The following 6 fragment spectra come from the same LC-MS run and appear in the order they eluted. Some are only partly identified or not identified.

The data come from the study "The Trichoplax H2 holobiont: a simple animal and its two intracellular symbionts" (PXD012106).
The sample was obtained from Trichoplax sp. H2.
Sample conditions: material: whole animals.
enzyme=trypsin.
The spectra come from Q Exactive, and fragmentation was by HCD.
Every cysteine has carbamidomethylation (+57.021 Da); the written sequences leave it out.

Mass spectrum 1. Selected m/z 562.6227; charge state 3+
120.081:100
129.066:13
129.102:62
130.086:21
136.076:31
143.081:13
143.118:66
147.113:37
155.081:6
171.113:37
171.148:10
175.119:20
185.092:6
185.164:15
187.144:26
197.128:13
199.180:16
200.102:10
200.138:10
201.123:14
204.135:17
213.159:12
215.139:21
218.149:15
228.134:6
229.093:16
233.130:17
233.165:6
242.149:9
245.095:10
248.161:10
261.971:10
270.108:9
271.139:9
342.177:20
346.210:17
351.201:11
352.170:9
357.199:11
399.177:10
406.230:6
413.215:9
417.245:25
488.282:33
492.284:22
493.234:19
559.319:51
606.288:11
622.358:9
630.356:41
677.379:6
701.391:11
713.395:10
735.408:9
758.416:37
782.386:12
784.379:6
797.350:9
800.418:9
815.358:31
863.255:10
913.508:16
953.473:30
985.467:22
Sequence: APM(+15.99)PETTALGAAAAAGAAK
Confidence in the match: 98%
Also possible: -
Precursor mass error: +0.5 ppm; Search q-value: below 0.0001; Observed mass: 1684.846 Da
Fragment ions:
120.081:100 "n/a"
129.066:13 "n/a"
129.102:62 "y1-18"
130.086:21 "y1-17"
136.076:31 "n/a"
143.081:13 "n/a"
143.118:66 "n/a"
147.113:37 "y1"
155.081:6 "n/a"
171.113:37 "n/a"
171.148:10 "n/a"
175.119:20 "n/a"
185.092:6 "n/a"
185.164:15 "n/a"
187.144:26 "n/a"
197.128:13 "n/a"
199.180:16 "n/a"
200.102:10 "int(GAA)"
200.138:10 "y2-18"
201.123:14 "y2-17"
204.135:17 "n/a"
213.159:12 "n/a"
215.139:21 "n/a"
218.149:15 "y2"
228.134:6 "n/a"
229.093:16 "n/a"
233.130:17 "n/a"
233.165:6 "n/a"
242.149:9 "int(ALG)"
245.095:10 "n/a"
248.161:10 "n/a"
261.971:10 "n/a"
270.108:9 "n/a"
271.139:9 "int(GAAA)"
342.177:20 "n/a"
346.210:17 "y4"
351.201:11 "y9^2+"
352.170:9 "n/a"
357.199:11 "n/a"
399.177:10 "n/a"
406.230:6 "n/a"
413.215:9 "n/a"
417.245:25 "y5"
488.282:33 "y6"
492.284:22 "n/a"
493.234:19 "n/a"
559.319:51 "y7"
606.288:11 "n/a"
622.358:9 "n/a"
630.356:41 "y8"
677.379:6 "n/a"
701.391:11 "y9"
713.395:10 "n/a"
735.408:9 "n/a"
758.416:37 "y10"
782.386:12 "n/a"
784.379:6 "n/a"
797.350:9 "b8-18"
800.418:9 "n/a"
815.358:31 "b8"
863.255:10 "n/a"
913.508:16 "n/a"
953.473:30 "n/a"
985.467:22 "b10"

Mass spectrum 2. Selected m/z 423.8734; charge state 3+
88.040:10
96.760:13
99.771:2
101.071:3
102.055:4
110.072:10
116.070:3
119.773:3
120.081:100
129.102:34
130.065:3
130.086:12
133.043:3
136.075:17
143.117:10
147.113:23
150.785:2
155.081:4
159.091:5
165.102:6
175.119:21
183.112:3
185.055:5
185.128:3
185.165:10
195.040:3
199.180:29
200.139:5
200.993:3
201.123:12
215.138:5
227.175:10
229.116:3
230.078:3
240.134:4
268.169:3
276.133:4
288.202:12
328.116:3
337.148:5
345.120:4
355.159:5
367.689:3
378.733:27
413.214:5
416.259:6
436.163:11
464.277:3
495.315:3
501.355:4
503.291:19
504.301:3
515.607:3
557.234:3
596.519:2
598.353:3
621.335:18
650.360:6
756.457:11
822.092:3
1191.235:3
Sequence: FQCPSFSQIR
Confidence in the match: 99%
Also possible: -
Precursor mass error: +0.9 ppm; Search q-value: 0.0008; Observed mass: 1268.598 Da
Fragment ions:
88.040:10 "n/a"
96.760:13 "n/a"
99.771:2 "n/a"
101.071:3 "imm(Q)"
102.055:4 "n/a"
110.072:10 "n/a"
116.070:3 "n/a"
119.773:3 "n/a"
120.081:100 "imm(F)"
129.102:34 "n/a"
130.065:3 "n/a"
130.086:12 "n/a"
133.043:3 "imm(C(cam))"
136.075:17 "n/a"
143.117:10 "n/a"
147.113:23 "n/a"
150.785:2 "n/a"
155.081:4 "n/a"
159.091:5 "n/a"
165.102:6 "n/a"
175.119:21 "y1"
183.112:3 "n/a"
185.055:5 "n/a"
185.128:3 "n/a"
185.165:10 "n/a"
195.040:3 "n/a"
199.180:29 "n/a"
200.139:5 "n/a"
200.993:3 "n/a"
201.123:12 "n/a"
215.138:5 "n/a"
227.175:10 "n/a"
229.116:3 "n/a"
230.078:3 "n/a"
240.134:4 "n/a"
268.169:3 "n/a"
276.133:4 "b2"
288.202:12 "y2"
328.116:3 "n/a"
337.148:5 "n/a"
345.120:4 "int(CPS)"
355.159:5 "n/a"
367.689:3 "n/a"
378.733:27 "n/a"
413.214:5 "n/a"
416.259:6 "y3"
436.163:11 "b3"
464.277:3 "n/a"
495.315:3 "n/a"
501.355:4 "n/a"
503.291:19 "y4"
504.301:3 "n/a"
515.607:3 "n/a"
557.234:3 "n/a"
596.519:2 "n/a"
598.353:3 "n/a"
621.335:18 "n/a"
650.360:6 "y5"
756.457:11 "n/a"
822.092:3 "n/a"
1191.235:3 "n/a"

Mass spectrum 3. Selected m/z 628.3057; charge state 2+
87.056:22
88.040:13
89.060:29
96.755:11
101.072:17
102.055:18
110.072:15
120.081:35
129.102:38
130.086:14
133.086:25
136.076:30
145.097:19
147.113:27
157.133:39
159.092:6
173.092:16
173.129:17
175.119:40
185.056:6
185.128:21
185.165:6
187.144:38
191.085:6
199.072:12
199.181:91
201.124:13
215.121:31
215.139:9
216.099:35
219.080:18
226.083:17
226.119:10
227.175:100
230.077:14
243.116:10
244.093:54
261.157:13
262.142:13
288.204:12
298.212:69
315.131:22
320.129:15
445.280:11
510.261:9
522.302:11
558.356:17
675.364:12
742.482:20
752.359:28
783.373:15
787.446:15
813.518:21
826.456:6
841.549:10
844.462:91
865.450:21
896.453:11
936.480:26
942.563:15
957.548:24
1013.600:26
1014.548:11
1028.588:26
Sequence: TAM(+15.99)ALDDSLFR
Confidence in the match: 90%
Also possible: -
Precursor mass error: +4.3 ppm; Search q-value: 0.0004; Observed mass: 1254.597 Da
Fragment ions:
87.056:22 "n/a"
88.040:13 "imm(D)"
89.060:29 "n/a"
96.755:11 "n/a"
101.072:17 "n/a"
102.055:18 "n/a"
110.072:15 "n/a"
120.081:35 "imm(F)"
129.102:38 "n/a"
130.086:14 "n/a"
133.086:25 "n/a"
136.076:30 "n/a"
145.097:19 "a2"
147.113:27 "n/a"
157.133:39 "n/a"
159.092:6 "n/a"
173.092:16 "b2"
173.129:17 "n/a"
175.119:40 "y1"
185.056:6 "n/a"
185.128:21 "n/a"
185.165:6 "n/a"
187.144:38 "n/a"
191.085:6 "n/a"
199.072:12 "n/a"
199.181:91 "n/a"
201.124:13 "n/a"
215.121:31 "n/a"
215.139:9 "n/a"
216.099:35 "n/a"
219.080:18 "n/a"
226.083:17 "n/a"
226.119:10 "n/a"
227.175:100 "n/a"
230.077:14 "n/a"
243.116:10 "n/a"
244.093:54 "n/a"
261.157:13 "n/a"
262.142:13 "n/a"
288.204:12 "n/a"
298.212:69 "n/a"
315.131:22 "n/a"
320.129:15 "b3"
445.280:11 "n/a"
510.261:9 "n/a"
522.302:11 "y4"
558.356:17 "n/a"
675.364:12 "n/a"
742.482:20 "n/a"
752.359:28 "y6"
783.373:15 "n/a"
787.446:15 "n/a"
813.518:21 "n/a"
826.456:6 "n/a"
841.549:10 "n/a"
844.462:91 "n/a"
865.450:21 "y7"
896.453:11 "n/a"
936.480:26 "y8"
942.563:15 "n/a"
957.548:24 "n/a"
1013.600:26 "n/a"
1014.548:11 "n/a"
1028.588:26 "n/a"
Likely co-fragmented peptide: NEAEAAILALNK [z=2] - y1 147.113 | b2 244.093 | y2 261.157 | b3 315.131 | y4 445.280 | y7 742.482 | y8 813.518 | y9 942.563 | y10 1013.600

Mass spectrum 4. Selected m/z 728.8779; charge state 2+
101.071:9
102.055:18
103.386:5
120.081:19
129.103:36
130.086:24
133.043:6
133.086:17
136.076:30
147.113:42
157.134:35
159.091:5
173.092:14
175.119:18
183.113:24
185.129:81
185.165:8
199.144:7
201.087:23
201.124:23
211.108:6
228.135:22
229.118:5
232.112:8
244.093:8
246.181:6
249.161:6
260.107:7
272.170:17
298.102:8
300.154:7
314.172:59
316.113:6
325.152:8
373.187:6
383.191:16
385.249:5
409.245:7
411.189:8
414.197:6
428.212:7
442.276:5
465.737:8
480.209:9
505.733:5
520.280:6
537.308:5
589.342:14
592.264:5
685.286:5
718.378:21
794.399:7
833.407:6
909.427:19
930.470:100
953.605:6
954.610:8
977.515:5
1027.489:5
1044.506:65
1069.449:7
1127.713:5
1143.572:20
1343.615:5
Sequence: LAEVNPDEFGLPR
Confidence in the match: 99%
Also possible: -
Precursor mass error: +3.7 ppm; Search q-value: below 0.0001; Observed mass: 1455.741 Da
Fragment ions:
101.071:9 "n/a"
102.055:18 "imm(E)"
103.386:5 "n/a"
120.081:19 "imm(F)"
129.103:36 "n/a"
130.086:24 "n/a"
133.043:6 "n/a"
133.086:17 "n/a"
136.076:30 "n/a"
147.113:42 "n/a"
157.134:35 "a2"
159.091:5 "n/a"
173.092:14 "n/a"
175.119:18 "y1"
183.113:24 "n/a"
185.129:81 "b2"
185.165:8 "n/a"
199.144:7 "n/a"
201.087:23 "n/a"
201.124:23 "int(EV-28)"
211.108:6 "int(EV-18)"
228.135:22 "n/a"
229.118:5 "int(EV)"
232.112:8 "n/a"
244.093:8 "n/a"
246.181:6 "n/a"
249.161:6 "n/a"
260.107:7 "n/a"
272.170:17 "y2"
298.102:8 "n/a"
300.154:7 "int(AEV)"
314.172:59 "b3"
316.113:6 "n/a"
325.152:8 "n/a"
373.187:6 "n/a"
383.191:16 "n/a"
385.249:5 "y3"
409.245:7 "n/a"
411.189:8 "n/a"
414.197:6 "int(AEVN)"
428.212:7 "n/a"
442.276:5 "y4"
465.737:8 "y8^2+"
480.209:9 "n/a"
505.733:5 "n/a"
520.280:6 "n/a"
537.308:5 "n/a"
589.342:14 "y5"
592.264:5 "n/a"
685.286:5 "n/a"
718.378:21 "y6"
794.399:7 "n/a"
833.407:6 "y7"
909.427:19 "n/a"
930.470:100 "y8"
953.605:6 "n/a"
954.610:8 "n/a"
977.515:5 "n/a"
1027.489:5 "y9-17"
1044.506:65 "y9"
1069.449:7 "n/a"
1127.713:5 "n/a"
1143.572:20 "y10"
1343.615:5 "n/a"
Likely co-fragmented peptide: EADLCVLAENCDEQQYVK [z=3] - y1 147.113 | b2 201.087 | y2 246.181 | b3 316.113 | y3 409.245 | y6 794.399 | y7 909.427

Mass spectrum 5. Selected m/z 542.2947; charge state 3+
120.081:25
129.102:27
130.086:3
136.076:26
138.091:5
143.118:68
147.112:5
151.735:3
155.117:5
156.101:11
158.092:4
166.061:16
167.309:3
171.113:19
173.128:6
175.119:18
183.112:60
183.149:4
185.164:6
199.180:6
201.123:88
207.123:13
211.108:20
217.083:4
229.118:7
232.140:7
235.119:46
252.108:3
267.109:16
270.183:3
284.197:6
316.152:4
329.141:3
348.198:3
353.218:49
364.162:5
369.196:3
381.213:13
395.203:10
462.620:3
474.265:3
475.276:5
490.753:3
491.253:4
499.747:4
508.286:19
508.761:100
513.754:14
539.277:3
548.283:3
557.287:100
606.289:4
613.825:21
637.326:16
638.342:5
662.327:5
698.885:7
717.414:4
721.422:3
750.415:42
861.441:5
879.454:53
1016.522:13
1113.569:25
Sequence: EVGILPHELELYGR
Confidence in the match: 99%
Also possible: -
Precursor mass error: +0.1 ppm; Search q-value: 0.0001; Observed mass: 1623.862 Da
Fragment ions:
120.081:25 "n/a"
129.102:27 "n/a"
130.086:3 "n/a"
136.076:26 "imm(Y)"
138.091:5 "n/a"
143.118:68 "int(GI-28)"
147.112:5 "n/a"
151.735:3 "n/a"
155.117:5 "n/a"
156.101:11 "n/a"
158.092:4 "y1-17"
166.061:16 "n/a"
167.309:3 "n/a"
171.113:19 "int(GI)"
173.128:6 "n/a"
175.119:18 "y1"
183.112:60 "n/a"
183.149:4 "n/a"
185.164:6 "n/a"
199.180:6 "n/a"
201.123:88 "a2"
207.123:13 "int(PH-28)"
211.108:20 "b2-18"
217.083:4 "n/a"
229.118:7 "b2"
232.140:7 "y2"
235.119:46 "int(PH)"
252.108:3 "n/a"
267.109:16 "int(HE)"
270.183:3 "int(VGI)"
284.197:6 "int(GIL)"
316.152:4 "n/a"
329.141:3 "n/a"
348.198:3 "n/a"
353.218:49 "n/a"
364.162:5 "int(PHE)"
369.196:3 "n/a"
381.213:13 "b4-18"
395.203:10 "y3"
462.620:3 "n/a"
474.265:3 "n/a"
475.276:5 "n/a"
490.753:3 "n/a"
491.253:4 "n/a"
499.747:4 "n/a"
508.286:19 "y4"
508.761:100 "y8^2+"
513.754:14 "n/a"
539.277:3 "n/a"
548.283:3 "y9-18^2+"
557.287:100 "y9^2+"
606.289:4 "int(PHELE)"
613.825:21 "y10^2+"
637.326:16 "y5"
638.342:5 "n/a"
662.327:5 "n/a"
698.885:7 "y12^2+"
717.414:4 "n/a"
721.422:3 "n/a"
750.415:42 "y6"
861.441:5 "y7-18"
879.454:53 "y7"
1016.522:13 "y8"
1113.569:25 "y9"

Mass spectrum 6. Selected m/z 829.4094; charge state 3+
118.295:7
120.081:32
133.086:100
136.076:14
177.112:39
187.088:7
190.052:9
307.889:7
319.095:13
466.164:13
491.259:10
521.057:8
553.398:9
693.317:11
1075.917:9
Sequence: (+42.01)-M(+15.99)EFLIGLTGEDFVLVASDSTAGR
Confidence in the match: 60%
Also possible: -
Observed mass: 2485.206 Da
Fragment ions:
118.295:7 "n/a"
120.081:32 "imm(F)"
133.086:100 "n/a"
136.076:14 "n/a"
177.112:39 "n/a"
187.088:7 "n/a"
190.052:9 "b1"
307.889:7 "n/a"
319.095:13 "b2"
466.164:13 "b3"
491.259:10 "y5"
521.057:8 "n/a"
553.398:9 "n/a"
693.317:11 "y7"
1075.917:9 "n/a"